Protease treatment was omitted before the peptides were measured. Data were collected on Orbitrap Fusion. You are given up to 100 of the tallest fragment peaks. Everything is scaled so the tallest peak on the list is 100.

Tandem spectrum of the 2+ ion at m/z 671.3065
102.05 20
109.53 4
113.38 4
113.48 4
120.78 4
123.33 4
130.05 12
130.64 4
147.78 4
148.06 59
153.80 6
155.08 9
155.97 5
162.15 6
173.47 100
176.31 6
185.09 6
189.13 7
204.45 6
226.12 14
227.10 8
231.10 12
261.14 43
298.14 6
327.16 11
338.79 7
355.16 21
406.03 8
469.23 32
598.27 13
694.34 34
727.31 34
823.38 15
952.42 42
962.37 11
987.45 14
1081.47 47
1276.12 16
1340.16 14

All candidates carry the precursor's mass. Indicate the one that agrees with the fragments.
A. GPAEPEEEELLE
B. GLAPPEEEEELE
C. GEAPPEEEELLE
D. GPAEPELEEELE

Answer: D (GPAEPELEEELE).

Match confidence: firm, 99%
Identified fragments: 148.06 y1; 261.14 y2; 987.45 y8; 155.08 b2; 226.12 b3; 355.16 b4; 694.34 b7; 823.38 b8; 952.42 b9; 1081.47 b10; 130.05 y1-H2O; 327.16 a4; 227.10 EP internal; 298.14 PAE internal; 469.23 EPEL internal; 598.27 PELEE internal; 727.31 PELEEE internal; 102.05 immonium E